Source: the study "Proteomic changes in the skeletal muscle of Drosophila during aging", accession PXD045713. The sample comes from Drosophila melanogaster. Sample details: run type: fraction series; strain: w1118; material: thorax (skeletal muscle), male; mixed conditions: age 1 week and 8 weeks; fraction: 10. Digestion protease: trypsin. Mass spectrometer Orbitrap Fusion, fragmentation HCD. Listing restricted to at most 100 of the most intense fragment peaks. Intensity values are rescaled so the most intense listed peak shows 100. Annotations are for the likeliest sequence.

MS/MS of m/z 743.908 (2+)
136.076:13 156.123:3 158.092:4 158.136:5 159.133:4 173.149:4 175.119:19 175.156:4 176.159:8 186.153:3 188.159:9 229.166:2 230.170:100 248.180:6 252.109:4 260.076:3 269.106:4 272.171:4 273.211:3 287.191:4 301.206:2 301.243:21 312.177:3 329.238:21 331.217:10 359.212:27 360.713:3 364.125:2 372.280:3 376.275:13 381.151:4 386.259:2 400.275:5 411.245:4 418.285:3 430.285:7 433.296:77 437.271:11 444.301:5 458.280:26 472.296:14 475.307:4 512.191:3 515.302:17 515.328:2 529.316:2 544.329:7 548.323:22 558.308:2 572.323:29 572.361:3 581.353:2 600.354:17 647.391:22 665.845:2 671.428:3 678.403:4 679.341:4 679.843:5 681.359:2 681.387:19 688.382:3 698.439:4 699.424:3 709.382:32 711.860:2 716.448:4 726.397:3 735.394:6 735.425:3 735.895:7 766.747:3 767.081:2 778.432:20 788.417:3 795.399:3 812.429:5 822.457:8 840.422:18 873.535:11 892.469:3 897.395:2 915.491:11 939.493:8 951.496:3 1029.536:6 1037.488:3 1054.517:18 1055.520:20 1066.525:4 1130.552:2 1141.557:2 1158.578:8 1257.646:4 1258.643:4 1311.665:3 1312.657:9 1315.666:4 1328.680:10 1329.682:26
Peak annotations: {"y1+ +K(+229.16)": 376.275, "y2+ +G": 433.296, "y3+ +D": 548.323, "y4+ +V": 647.391, "y5+ +M": 778.432, "y6+ +H": 915.491, "y7+ +N": 1029.536, "y8+ +E": 1158.578, "b1+ +(+229.16)-V": 329.238, "b2+ +E": 458.280, "b3+ +N": 572.323, "b4+ +H": 709.382, "b5+ +M": 840.422, "b6+ +V": 939.493, "b7+ +D": 1054.517, "y8-NH3+": 1141.557, "b7-NH3+": 1037.488, "a1+": 301.243, "a2+": 430.285, "a3+": 544.329, "a4+": 681.387, "a5+": 812.429, "prec-NH3++": 735.394, "internal-NH": 252.109, "internal-HM": 269.106, "internal-ENH": 381.151, "internal-ENHM": 512.191, "intact tag": 230.170, "prec-NH3++ isotope": 735.895, "b7+ isotope": 1055.520}
Candidate: (+229.16)-VENHMVDGK(+229.16)
P(correct): 0.99
Mods: a TMT 6/10/11-plex tag on the N-terminus and a TMT 6/10/11-plex tag on K9
Elemental formula: C58[13C]8H109N15[15N]2O19S
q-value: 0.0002
Protein: RNA-splicing ligase RtcB homolog (RtcB, Q9VIW7)
Order not fixed by the main ion series: none